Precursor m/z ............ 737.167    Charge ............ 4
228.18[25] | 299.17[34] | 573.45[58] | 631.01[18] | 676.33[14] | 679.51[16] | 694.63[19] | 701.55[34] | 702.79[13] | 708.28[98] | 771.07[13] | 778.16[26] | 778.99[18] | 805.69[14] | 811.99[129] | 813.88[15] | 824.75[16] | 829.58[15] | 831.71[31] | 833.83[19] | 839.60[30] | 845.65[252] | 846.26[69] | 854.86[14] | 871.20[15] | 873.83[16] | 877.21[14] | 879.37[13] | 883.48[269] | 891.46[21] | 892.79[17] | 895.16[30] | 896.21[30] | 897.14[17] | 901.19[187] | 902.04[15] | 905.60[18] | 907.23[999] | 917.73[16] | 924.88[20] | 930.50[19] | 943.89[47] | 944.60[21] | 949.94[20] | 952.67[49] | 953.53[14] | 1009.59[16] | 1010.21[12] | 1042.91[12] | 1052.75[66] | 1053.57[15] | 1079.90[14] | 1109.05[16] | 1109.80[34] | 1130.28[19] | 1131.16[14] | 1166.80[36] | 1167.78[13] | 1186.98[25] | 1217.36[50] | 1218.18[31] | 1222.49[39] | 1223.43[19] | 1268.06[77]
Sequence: VQALTTDISLIFAALKDSKVVEIVDEK
Match confidence: high
PTMs: none; Protein: La-related protein 1 (LARP1, Q6PKG0); Taxon: Homo sapiens; Neutral mass: 2944.639 Da; Residues the ladder does not order: V1-Q2, D7-I8, S9-L10, F12-D17, K19-V20, V21-K27
Fragment ions: 831.71 is y7, 573.45 is y10(2+), 896.21 is y16(2+), 952.67 is y17(2+), 1052.75 is y19(2+), 1166.80 is y21(2+), 1217.36 is y22(2+), 811.99 is y22(3+), 1268.06 is y23(2+), 845.65 is y23(3+), 883.48 is y24(3+), 907.23 is y25(3+), 228.18 is b2, 299.17 is b3, 901.19 is b17(2+), 944.60 is b18(2+)

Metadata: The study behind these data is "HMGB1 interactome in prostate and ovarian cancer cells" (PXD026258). Species of origin: Homo sapiens. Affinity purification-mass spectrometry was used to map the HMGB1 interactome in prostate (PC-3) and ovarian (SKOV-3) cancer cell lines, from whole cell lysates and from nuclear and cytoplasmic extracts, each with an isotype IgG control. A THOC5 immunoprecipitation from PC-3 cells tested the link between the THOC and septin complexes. Recorded for this sample: material: cancer cells. The protease here was trypsin. The fragmentation method was CID, and the measurements were made on LTQ Orbitrap Velos. The fragment scans are low resolution (about ±0.5 m/z).